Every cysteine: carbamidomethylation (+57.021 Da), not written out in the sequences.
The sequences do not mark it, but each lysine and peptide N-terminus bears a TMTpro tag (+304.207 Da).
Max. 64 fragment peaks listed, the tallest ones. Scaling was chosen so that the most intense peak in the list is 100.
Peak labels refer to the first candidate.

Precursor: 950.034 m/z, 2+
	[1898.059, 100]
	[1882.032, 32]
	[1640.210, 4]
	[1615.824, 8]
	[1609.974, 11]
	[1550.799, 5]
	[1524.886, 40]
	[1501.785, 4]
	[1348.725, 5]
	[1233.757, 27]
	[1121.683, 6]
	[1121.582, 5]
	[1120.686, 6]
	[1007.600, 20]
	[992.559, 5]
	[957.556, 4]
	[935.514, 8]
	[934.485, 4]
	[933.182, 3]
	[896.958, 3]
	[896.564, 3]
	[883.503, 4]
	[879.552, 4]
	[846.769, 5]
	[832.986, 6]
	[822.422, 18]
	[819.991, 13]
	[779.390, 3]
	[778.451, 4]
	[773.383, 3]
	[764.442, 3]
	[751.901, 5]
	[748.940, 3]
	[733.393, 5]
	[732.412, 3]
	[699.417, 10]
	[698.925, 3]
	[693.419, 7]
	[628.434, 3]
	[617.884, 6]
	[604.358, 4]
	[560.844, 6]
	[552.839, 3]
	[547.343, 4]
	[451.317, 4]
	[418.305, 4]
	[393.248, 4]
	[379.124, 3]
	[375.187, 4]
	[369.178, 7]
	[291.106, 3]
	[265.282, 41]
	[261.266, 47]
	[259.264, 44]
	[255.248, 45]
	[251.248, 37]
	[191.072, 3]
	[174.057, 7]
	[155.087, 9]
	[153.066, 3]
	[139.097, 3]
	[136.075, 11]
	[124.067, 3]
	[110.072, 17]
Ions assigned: y3 at 375.19, y6 at 779.39, b1 at 418.31, b3 at 628.43, b5 at 879.55, b6 at 1007.60, b7 at 1120.69, b7++ at 560.84, b8 at 1233.76, b9++ at 698.93, b10 at 1524.89, b12++ at 883.50, H immonium at 110.07, Y immonium at 136.08, b7 M+1 at 1121.68
Plausible peptides:
1) LPINHQIIYQLQD (prob. 0.99)
Monoisotopic mass: 1898.0586 Da; Bond coverage: 9 of 12; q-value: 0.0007; Peptide ends: one end was not made by the enzyme

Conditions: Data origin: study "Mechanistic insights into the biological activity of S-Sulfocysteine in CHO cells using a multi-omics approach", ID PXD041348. The sample material stems from Cricetulus griseus. Sample details: run type: fraction series; strain: CHO-K1 GS; material: cells; extract: tryptic peptides, high pH reversed-phase fraction; fraction: fraction 3. Cleavage enzyme: trypsin. Data acquired on timsTOF Pro.